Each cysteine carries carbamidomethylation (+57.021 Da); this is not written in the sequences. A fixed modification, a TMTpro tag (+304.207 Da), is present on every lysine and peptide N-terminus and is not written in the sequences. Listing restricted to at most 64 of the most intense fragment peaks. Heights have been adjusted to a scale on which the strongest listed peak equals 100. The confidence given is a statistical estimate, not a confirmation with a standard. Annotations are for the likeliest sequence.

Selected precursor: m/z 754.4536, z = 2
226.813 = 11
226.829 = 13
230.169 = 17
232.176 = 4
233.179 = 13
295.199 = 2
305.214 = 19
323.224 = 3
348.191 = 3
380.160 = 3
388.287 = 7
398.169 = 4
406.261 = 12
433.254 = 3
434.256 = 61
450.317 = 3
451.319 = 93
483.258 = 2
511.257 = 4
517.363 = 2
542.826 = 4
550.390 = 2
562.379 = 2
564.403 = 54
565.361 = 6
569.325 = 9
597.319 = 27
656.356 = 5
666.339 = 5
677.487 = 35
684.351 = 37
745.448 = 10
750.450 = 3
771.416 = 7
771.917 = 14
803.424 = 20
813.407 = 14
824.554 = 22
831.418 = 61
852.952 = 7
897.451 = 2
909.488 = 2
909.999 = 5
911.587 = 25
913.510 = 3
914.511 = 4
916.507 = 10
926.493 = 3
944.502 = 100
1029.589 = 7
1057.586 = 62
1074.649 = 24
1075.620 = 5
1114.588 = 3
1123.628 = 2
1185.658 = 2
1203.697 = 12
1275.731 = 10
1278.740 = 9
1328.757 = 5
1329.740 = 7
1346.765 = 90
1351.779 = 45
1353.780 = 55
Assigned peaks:
mz,ion
451.319,y1 +K
564.403,y2 +I
677.487,y3 +L
824.554,y4 +F
911.587,y5 +S
1074.649,y6 +Y
434.256,b1 +E
597.319,b2 +Y
684.351,b3 +S
831.418,b4 +F
944.502,b5 +L
1057.586,b6 +I
666.339,b3-18
813.407,b4-18
926.493,b5-18
406.261,a1
569.325,a2
656.356,a3
803.424,a4
916.507,a5
1029.589,a6
745.448,parent-18^2
348.191,int SFL
380.160,int YSF-18
398.169,int YSF
511.257,int YSFL
305.214,cleaved tag
Plausible peptides:
1. EYSFLIK 99%
Modified residues: only the fixed ones
Elemental formula: C60[13C]14H116N10[15N]4O18
Calculated monoisotopic mass: 1506.8943 Da
Protein: Adventurous gliding motility protein U (B9G79_14345, A0A1Z3NB59)
Protein's organism: Bdellovibrio bacteriovorus
Observed mass: 1506.893 Da

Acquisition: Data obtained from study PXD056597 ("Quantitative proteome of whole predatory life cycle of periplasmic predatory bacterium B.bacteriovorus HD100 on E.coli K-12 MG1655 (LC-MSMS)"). Derived from Bdellovibrio bacteriovorus HD100. Experimental condition: strain: HD100 and K-12 MG1655; material: cell pellet; genotype: wild type; medium: Ca/HEPES buffer. The digestion used trypsin. Measurements were performed with Orbitrap Fusion Lumos as the instrument.